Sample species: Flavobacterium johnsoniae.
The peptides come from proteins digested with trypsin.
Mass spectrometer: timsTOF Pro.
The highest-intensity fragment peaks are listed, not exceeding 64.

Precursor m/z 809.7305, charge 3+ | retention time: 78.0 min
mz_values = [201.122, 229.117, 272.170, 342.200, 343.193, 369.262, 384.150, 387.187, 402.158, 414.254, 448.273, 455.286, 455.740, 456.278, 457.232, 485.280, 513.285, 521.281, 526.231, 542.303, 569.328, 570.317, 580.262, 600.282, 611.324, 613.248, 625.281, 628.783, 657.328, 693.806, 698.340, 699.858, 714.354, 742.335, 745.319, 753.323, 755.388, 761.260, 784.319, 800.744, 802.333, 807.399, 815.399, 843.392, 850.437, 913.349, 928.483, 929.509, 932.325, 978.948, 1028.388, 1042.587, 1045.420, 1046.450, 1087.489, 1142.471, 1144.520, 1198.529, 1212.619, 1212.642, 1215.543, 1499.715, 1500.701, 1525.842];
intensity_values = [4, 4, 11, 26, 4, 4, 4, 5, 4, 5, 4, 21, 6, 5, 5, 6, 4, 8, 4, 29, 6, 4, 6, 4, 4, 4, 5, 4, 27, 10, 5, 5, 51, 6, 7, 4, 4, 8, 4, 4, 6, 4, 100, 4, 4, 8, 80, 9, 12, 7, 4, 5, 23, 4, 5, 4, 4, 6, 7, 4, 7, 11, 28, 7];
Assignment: DLLIDC[+57.0215]QGNWGNILTGDGAAAPR (very high, 99%)
Chemical formula: C103H163N31O35S; Error: +2.0 ppm; Matched intensity: 61%; Taxon: Flavobacterium johnsoniae; Observed mass: 2426.170 Da
Assigned peaks: 272.170 (y2 +PR), 414.254 (y4 +AA), 485.280 (y5 +A), 542.303 (y6 +G), 657.328 (y7 +D), 714.354 (y8 +G), 815.399 (y9 +T), 928.483 (y10 +L), 521.281 (y11++ +I), 1212.642 (y13 +GN), 699.858 (y14++ +W), 229.117 (b2 +DL), 342.200 (b3 +L), 455.286 (b4 +I), 570.317 (b5 +D), 1215.543 (b10), 1499.715 (b13 +GNI), 455.740 (y10-H2O++), 1198.529 (b10-NH3), 201.122 (a2), 387.187 (int(LTGD))